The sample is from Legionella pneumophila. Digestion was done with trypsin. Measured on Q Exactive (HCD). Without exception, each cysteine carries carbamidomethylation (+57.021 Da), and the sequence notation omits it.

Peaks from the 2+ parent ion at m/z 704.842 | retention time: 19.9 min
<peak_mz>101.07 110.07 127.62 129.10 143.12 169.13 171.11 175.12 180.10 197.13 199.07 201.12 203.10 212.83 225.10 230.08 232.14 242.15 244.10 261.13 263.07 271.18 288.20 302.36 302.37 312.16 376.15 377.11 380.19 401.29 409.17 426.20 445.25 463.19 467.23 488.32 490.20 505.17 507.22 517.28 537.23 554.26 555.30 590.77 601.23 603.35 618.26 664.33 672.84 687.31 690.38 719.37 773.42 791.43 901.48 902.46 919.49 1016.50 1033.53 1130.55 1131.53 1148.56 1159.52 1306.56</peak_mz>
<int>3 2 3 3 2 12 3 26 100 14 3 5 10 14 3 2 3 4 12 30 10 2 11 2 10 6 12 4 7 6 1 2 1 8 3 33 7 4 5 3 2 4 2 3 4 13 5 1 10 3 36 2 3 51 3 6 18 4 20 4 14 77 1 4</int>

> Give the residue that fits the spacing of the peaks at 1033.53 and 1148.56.
Observed 115.03, residue mass 115.03, matched to aspartate (D).

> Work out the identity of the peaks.
- 175.12: y1 +R
- 288.20: y2 +I
- 401.29: y3 +L
- 488.32: y4 +S
- 603.35: y5 +D
- 690.38: y6 +S
- 791.43: y7 +T
- 919.49: y8 +Q
- 1033.53: y9 +N
- 1148.56: y10 +D
- 261.13: b2 +LM(ox)
- 376.15: b3 +D
- 490.20: b4 +N
- 618.26: b5 +Q
- 271.18: y2-NH3
- 773.42: y7-H2O
- 901.48: y8-H2O
- 902.46: y8-NH3
- 1016.50: y9-NH3
- 1130.55: y10-H2O
- 1131.53: y10-NH3
- 197.13: b2-CH4SO
- 312.16: b3-CH4SO
- 426.20: b4-CH4SO
- 554.26: b5-CH4SO
- 601.23: b5-NH3
- 672.84: precursor-CH4SO^2+
- 201.12: internal SL
- 230.08: internal DN
- 263.07: internal M(ox)D
- 377.11: internal M(ox)DN
- 505.17: internal M(ox)DNQ
- 101.07: Q immonium

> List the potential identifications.
1. LM(ox)DNQTSDSLIR, secure